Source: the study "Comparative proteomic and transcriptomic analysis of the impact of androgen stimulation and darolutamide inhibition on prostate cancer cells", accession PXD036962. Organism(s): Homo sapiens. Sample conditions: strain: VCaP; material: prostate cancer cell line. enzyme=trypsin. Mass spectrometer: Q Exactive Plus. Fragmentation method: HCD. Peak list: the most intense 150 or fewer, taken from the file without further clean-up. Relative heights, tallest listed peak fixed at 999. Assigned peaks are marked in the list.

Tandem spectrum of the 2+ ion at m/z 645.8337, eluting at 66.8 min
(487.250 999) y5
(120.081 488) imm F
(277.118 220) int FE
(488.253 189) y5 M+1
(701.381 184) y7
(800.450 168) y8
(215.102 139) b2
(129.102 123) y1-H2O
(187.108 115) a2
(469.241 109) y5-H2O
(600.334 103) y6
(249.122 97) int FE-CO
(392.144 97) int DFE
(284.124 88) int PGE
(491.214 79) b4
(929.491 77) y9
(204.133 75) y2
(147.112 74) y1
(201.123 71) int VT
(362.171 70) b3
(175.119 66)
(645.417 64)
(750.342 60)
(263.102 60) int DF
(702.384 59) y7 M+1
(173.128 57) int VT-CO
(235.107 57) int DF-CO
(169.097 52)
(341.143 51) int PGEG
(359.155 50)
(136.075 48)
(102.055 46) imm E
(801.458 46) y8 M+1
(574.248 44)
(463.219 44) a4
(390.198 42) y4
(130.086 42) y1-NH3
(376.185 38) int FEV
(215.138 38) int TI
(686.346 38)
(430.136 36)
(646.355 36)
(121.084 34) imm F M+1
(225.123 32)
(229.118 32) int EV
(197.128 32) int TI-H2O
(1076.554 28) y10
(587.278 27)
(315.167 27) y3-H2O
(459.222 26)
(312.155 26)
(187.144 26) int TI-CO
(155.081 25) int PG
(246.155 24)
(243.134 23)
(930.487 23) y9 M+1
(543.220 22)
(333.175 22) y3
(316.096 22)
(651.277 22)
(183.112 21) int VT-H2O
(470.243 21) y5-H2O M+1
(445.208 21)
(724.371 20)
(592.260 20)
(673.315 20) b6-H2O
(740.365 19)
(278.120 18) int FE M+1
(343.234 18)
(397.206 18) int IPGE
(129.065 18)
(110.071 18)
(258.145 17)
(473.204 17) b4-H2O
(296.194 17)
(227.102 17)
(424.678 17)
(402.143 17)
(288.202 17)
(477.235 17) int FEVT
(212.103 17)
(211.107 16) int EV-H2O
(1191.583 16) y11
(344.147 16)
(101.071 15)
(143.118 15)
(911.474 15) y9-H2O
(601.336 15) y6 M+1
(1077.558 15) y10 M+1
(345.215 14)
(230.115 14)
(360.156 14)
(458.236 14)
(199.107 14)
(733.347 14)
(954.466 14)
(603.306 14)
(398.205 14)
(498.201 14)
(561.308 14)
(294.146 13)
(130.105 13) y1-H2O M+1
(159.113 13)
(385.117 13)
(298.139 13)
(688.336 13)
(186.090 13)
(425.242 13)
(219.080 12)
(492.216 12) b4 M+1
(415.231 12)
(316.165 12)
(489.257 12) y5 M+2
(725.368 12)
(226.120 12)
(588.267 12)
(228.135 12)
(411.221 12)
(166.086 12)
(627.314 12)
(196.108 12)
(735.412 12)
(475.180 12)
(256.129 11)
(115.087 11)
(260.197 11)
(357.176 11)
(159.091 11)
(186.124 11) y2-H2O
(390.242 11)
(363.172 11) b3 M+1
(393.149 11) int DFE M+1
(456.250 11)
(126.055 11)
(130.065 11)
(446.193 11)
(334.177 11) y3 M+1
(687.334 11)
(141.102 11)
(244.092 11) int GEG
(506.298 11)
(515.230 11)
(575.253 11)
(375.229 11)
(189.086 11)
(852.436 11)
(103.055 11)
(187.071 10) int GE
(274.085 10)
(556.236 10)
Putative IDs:
1) VDFEVTIPGEGK: 99%
Calculated mass: 1289.6503 Da
Error: +1.9 ppm
Intensity explained: 74%
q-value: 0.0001
Protein match: Protein argonaute-1 (AGO1, Q9UL18)
Protein's organism: Homo sapiens
Stretches of unproven order: none